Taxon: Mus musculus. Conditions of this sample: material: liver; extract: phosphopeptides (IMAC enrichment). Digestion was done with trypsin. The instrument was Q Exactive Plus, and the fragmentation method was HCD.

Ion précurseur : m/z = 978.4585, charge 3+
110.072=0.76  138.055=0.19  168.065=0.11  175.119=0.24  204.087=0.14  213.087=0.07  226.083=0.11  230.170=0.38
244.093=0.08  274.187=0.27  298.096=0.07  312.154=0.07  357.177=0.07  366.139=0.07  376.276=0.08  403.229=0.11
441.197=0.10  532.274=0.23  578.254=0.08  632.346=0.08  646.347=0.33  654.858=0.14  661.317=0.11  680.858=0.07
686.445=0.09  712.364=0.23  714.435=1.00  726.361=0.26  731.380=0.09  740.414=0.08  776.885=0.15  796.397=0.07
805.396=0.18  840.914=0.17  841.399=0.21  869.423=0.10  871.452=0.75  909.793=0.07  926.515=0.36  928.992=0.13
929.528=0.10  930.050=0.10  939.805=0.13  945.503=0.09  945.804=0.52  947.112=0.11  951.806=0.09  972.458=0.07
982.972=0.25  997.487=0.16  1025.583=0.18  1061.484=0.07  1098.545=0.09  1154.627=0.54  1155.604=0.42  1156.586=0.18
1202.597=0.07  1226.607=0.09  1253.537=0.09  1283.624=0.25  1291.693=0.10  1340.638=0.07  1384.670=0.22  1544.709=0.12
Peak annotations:
- y1 +R, 175.119
- y2 +V, 274.187
- y3 +E, 403.229
- y4 +E, 532.274
- y5 +E, 661.317
- y7 +PL, 871.452
- y11, 1253.537
- b2 +(+42.01)-SN, 244.093
- b3 +L, 357.177
- b4 +K(+229.16), 714.435
- b6 +PD, 926.515
- b7 +V, 1025.583
- b8 +E, 1154.627
- b9 +H, 1291.693
- b9^2, 646.347
- b10^2 +C(+57.02), 726.361
- b11^2 +T, 776.885
- b12^2 +G, 805.396
- b13^2 +A, 840.914
- b14^2 +G, 869.423
- y9-H3PO4, 997.487
- y10-H3PO4, 1098.545
- y12-H3PO4, 1226.607
- y13-H3PO4, 1283.624
- y14-H3PO4, 1384.670
- y15-H3PO4, 1544.709
- y20-H3PO4^2, 1061.484
- b2-H2O, 226.083
- b12-H2O^2, 796.397
- b17-H3PO4^2, 982.972
- a4, 686.445
- precursor-H3PO4^3, 945.804
- precursor-H2O^3, 972.458
- int. PD, 213.087
- int. HC(+57.02), 298.096
- int. PDV, 312.154
- int. PDVE, 441.197
- int. PDVEH, 578.254
- H immonium, 110.072
- intact tag, 230.170
Top candidate: (+42.01)-SNLK(+229.16)PDVEHC(+57.02)TGAGTGS(+79.97)PLEEEVR (confidence 99%)
Modifications: acetylation on the N-terminus, a TMT 6/10/11-plex tag on K4, carbamidomethylation on C10 and phosphorylation on S17
Molecular formula: C116[13C]4H195N33[15N]O47PS
Theoretical neutral mass: 2932.3477 Da
Error: +2.0 ppm
Intensity explained: 75%
Taxon: Mus musculus
Observed mass: 2932.354 Da
Order taken from the database: S1-N2, P5-D6, T15-S17, P18-L19